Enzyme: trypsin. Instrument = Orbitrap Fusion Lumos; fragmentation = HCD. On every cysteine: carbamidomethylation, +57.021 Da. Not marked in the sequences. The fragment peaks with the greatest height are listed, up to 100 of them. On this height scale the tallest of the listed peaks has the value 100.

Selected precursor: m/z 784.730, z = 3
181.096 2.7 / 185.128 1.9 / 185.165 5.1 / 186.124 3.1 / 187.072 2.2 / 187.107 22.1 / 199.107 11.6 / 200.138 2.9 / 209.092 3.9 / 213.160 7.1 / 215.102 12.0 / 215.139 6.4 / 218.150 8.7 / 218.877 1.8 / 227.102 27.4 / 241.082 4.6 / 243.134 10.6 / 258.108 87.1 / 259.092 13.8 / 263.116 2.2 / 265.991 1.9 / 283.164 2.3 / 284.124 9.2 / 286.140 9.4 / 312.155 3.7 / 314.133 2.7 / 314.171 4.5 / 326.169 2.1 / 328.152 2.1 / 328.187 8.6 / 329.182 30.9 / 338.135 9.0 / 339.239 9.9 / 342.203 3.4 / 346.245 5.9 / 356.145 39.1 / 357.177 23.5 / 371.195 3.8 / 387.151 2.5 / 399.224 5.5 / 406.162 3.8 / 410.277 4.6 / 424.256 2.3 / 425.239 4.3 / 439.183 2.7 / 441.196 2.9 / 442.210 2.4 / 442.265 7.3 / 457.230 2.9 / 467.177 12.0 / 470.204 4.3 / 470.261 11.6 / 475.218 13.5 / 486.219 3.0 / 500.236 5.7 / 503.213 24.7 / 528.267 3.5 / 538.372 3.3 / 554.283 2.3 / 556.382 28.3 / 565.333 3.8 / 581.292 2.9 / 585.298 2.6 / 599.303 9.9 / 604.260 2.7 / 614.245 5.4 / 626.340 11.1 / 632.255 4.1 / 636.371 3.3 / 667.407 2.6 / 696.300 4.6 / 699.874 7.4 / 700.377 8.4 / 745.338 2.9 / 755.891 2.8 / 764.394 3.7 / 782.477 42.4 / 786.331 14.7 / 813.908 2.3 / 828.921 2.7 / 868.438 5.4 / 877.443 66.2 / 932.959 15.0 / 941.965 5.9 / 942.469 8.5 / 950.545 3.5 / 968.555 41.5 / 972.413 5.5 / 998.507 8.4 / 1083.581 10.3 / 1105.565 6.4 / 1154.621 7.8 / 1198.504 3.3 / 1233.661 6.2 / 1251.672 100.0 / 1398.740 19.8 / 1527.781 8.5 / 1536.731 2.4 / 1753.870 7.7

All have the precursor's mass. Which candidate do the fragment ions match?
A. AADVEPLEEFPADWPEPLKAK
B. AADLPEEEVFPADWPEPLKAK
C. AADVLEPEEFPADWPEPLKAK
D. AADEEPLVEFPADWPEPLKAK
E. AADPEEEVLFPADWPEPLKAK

Answer: C

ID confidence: confident
Fragment matches:
185.17,internal VL-28
187.07,internal AD
187.11,internal DV-28
199.11,internal EP-28
200.14,y2-18
209.09,internal EP-18
213.16,internal VL
215.10,internal DV
215.14,internal LE-28
218.15,y2
227.10,internal EP
241.08,internal EE-18
243.13,internal LE
258.11,b3
259.09,internal EE
284.12,internal PAD
286.14,internal ADV
328.19,internal DVL
329.18,a4
338.14,internal EPE-18
339.24,internal PLK
342.20,internal VLE
346.25,y3
356.15,internal EPE
357.18,b4
399.22,internal ADVL
406.16,internal EEF
410.28,internal PLKA
442.27,a5
457.23,internal DVLE
470.20,internal PADW
470.26,b5
503.21,internal PEEF
556.38,y5
565.33,internal PEPLK
581.29,b6-18
599.30,b6
626.34,y11^2
636.37,internal PEPLKA
667.41,y6-18
696.30,internal PADWPE
699.87,y12^2
700.38,y12^2 iso1
764.39,y13^2
782.48,y7
828.92,y14^2
868.44,y15-18^2
877.44,y15^2
932.96,y16-18^2
941.97,y16^2
942.47,y16^2 iso1
950.55,y8-18
968.56,y8
998.51,y17^2
1083.58,y9
1154.62,y10
1233.66,y11-18
1251.67,y11
1398.74,y12
1527.78,y13
1753.87,y15